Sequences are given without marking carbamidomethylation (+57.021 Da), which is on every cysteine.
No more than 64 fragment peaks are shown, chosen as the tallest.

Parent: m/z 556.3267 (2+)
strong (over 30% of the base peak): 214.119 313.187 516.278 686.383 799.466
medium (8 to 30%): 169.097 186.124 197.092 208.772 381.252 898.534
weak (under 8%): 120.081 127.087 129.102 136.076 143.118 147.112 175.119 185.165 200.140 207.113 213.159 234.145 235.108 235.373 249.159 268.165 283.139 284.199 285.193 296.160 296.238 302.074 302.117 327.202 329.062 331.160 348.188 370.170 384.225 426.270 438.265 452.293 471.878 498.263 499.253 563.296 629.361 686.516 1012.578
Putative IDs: {"VNVLGLPANSK": "99%"}
Modified residues: none
Molecular formula: C49H86N14O15
Calculated mass: 1110.6397 Da
Mass error: -0.8 ppm
Observed mass: 1110.639 Da
Stretches of unproven order: P7-A8
Assigned peaks: y1-H2O = 129.102, y1 = 147.112, int PA = 169.097, int VL-CO = 185.165, a2 = 186.124, b2-NH3 = 197.092, int VL = 213.159, b2 = 214.119, y2 = 234.145, int GLP = 268.165, int PAN = 283.139, int LGL = 284.199, a3 = 285.193, b3-NH3 = 296.160, b3 = 313.187, int NVL = 327.202, y3-NH3 = 331.160, y3 = 348.188, int PANS = 370.170, int LGLP = 381.252, int NVLG = 384.225, b4 = 426.270, y5-H2O = 498.263, y5-NH3 = 499.253, y5 = 516.278, y6 = 629.361, y7 = 686.383, y8 = 799.466, y9 = 898.534, y10 = 1012.578

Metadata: Enzymatic digestion was performed using trypsin. MS2 spectra: HCD, acquired on Q Exactive HF.